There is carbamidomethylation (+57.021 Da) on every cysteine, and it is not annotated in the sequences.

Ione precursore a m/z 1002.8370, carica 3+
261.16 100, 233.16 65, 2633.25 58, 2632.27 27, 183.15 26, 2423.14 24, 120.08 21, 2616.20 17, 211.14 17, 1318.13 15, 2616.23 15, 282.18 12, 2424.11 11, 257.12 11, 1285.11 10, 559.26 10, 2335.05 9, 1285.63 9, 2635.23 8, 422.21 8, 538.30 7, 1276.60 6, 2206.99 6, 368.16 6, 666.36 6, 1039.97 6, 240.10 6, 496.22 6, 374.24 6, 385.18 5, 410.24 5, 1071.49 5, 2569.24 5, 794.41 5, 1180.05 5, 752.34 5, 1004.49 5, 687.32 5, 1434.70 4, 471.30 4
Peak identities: y3+ +M[+15.9949]QK (422.21), y4+ +H (559.26), y5+ +Q (687.32), y8+ +QQQ (1071.49), y19+ (2423.14), y21+ +PI (2633.25), b2+ +LF (261.16), b3+ +L (374.24), b4+ +P (471.30), y16-NH3++ (1039.97), y17-NH3+ (2206.99), y18-NH3+ (2335.05), y21-NH3+ (2616.23), a2+ (233.16), LP-CO internal (183.15), LP internal (211.14), QQ internal (257.12), PIA internal (282.18), QQQ internal (385.18), PIAQ internal (410.24), PIAQQ internal (538.30), PIAQQQ internal (666.36), immonium F (120.08)
Ranked matches:
  LFLPIAQQQQQQQQQQQQQQHM[+15.9949]QK	good, 90%
Formula: C127H204N42O41S
Error: +0.1 ppm
Matched intensity: 74%
Bond coverage: 8 of 23
Source protein: CFA20 domain-containing protein (Tb10.70.5560, Q38C25)
Protein positions: 183-206
Measured neutral mass: 3005.489 Da
Stretches of unproven order: L1-F2, A6-Q16, M22-K24

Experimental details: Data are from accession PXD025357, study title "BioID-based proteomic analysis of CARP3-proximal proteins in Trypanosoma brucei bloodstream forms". Source species: Trypanosoma brucei. Recorded for this sample: material: cells; time: bloodstream form. Digested with trypsin. Analysis was carried out on Q Exactive. Fragments with a clear isotope pattern were recalculated as singly charged ions.